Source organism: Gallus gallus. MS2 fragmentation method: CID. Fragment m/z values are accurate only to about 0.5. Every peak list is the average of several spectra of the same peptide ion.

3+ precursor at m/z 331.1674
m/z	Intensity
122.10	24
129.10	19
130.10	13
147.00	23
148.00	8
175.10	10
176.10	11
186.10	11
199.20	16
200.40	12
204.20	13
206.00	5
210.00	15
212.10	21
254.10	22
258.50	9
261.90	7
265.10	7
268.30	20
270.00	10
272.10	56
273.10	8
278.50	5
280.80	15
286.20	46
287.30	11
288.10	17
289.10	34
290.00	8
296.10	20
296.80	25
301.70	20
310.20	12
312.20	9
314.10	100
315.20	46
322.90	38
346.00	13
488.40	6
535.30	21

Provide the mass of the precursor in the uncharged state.
Neutral mass: 990.480 Da; formula: (m/z − 1.00728) × 3.

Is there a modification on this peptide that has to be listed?
Yes, the peptide carries oxidation on M8.

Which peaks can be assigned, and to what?
y(1) 147.00, y(2) 204.20, y(5) 535.30, y(5)²⁺ 268.30, y(6)²⁺ 296.80, b(2) 186.10, y(1)-H2O 129.10

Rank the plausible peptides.
- QGDVGLAM[Oxidation]GK (near certain)

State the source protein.
POU domain, class 2, transcription factor 1 (POU2F1, P15143), residues 300 to 309.

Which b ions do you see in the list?
b2.

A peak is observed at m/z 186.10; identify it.
mz=186.10; ion=b(2); description=the first 2 residues (QG), charge 1+